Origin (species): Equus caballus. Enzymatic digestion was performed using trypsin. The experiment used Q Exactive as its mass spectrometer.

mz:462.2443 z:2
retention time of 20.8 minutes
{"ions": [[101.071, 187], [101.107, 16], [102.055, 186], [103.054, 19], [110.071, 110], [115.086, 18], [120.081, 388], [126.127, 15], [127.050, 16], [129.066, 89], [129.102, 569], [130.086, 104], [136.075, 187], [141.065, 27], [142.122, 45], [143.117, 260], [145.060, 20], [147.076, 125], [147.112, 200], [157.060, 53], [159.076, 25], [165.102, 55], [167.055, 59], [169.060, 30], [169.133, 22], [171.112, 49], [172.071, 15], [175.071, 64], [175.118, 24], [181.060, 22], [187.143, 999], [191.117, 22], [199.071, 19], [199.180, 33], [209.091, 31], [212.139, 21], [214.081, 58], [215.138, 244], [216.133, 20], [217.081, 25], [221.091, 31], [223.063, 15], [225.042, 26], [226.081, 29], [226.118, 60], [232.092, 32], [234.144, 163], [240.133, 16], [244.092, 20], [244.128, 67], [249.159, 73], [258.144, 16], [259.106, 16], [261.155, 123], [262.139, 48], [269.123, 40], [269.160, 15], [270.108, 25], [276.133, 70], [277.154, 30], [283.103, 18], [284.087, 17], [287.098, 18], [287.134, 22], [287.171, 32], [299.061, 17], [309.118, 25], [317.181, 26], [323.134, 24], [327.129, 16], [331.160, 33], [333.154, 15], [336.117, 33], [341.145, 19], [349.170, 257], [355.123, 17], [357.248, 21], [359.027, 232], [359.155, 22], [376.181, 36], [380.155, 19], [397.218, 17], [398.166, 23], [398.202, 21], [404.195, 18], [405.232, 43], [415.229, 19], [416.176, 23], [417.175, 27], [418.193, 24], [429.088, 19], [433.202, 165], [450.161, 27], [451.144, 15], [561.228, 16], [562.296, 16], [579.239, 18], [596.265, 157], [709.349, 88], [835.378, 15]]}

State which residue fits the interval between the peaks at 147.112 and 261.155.
Observed difference: 114.043. Matching residue: asparagine (N). Residue mass: 114.043.

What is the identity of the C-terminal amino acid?
The residue is lysine (K).

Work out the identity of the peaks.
{"187.14": "a2+", "129.10": "y1-H2O+", "215.14": "b2+", "147.11": "y1+", "136.08": "immonium Y", "433.20": "y4+", "596.27": "y5+", "261.16": "y2+", "130.09": "y1-NH3+", "709.35": "y6+", "244.13": "y2-NH3+", "376.18": "y3+", "336.12": "internal-YGD", "450.16": "internal-YGDN", "416.18": "y4-NH3+", "359.16": "y3-NH3+", "287.10": "internal-GDN", "579.24": "y5-NH3+", "101.11": "immonium K"}

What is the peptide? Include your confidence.
TLIYGDNK
Estimated confidence: firm, 99%

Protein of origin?
Immmunoglobulin lambda light chain variable region (IGL, A0A0A1E470), residues 67 to 74.

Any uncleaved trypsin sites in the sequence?
There are none.

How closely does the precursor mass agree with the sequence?
A theoretical m/z of 462.2453 puts the error at -2.1 ppm.

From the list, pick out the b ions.
b2.